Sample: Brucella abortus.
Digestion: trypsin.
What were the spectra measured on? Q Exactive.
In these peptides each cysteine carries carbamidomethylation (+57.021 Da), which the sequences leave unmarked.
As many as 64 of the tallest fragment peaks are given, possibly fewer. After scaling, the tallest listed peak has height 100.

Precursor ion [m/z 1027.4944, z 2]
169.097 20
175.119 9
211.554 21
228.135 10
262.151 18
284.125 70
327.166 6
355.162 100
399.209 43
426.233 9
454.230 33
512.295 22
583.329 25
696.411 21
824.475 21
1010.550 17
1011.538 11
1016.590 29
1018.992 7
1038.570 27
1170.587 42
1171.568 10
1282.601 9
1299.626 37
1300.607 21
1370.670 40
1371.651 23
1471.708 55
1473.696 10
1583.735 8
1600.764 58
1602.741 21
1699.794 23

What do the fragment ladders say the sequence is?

Taking the precursor at m/z 1027.4944 with its charge of 2+, we get a neutral mass of 2052.974 Da.

We read the y series from the C-terminus, starting from water plus a proton (19.018):
y1 175.119: +156.101 = R
y2 262.151: +87.032 = S
y3 399.209: +137.058 = H
y4 512.295: +113.086 = L/I
y5 583.329: +71.034 = A
y6 696.411: +113.082 = L/I
y7 824.475: +128.064 = Q
y8 1010.550: +186.075 = W
y9 1170.587: +160.037 = C(+57.02)
y10 1299.626: +129.039 = E
y11 1370.670: +71.044 = A
y12 1471.708: +101.038 = T
y13 1600.764: +129.056 = E
How far from the last y ion to MH+? 453.22 = a gap (residues unknown)

Take a proton (1.007) as the start and read the b series from the N-terminus:
b2 169.097: +168.090 = perhaps A + P (order unknown)
b3 284.125: +115.028 = D
b4 355.162: +71.037 = A
b5 454.230: +99.068 = V

Putting the steps together: (168.090 Da)DAVETAECWQLALHSR. This is not a full sequence. L stands for leucine or isoleucine, which have the same mass.

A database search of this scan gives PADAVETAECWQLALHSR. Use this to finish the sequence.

168.090 Da is PA, whose residues add up to 168.090.
Calculated mass 2052.969 Da; observed 2052.974 Da.

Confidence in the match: 99%
Fragment annotation: 175.119 = y1 +R, 262.151 = y2 +S, 399.209 = y3 +H, 512.295 = y4 +L, 583.329 = y5 +A, 696.411 = y6 +L, 824.475 = y7 +Q, 1010.550 = y8 +W, 1170.587 = y9 +C, 1299.626 = y10 +E, 1370.670 = y11 +A, 1471.708 = y12 +T, 1600.764 = y13 +E, 169.097 = b2 +PA, 284.125 = b3 +D, 355.162 = b4 +A, 454.230 = b5 +V, 1282.601 = y10-NH3, 1583.735 = y13-NH3, 327.166 = a4, 426.233 = a5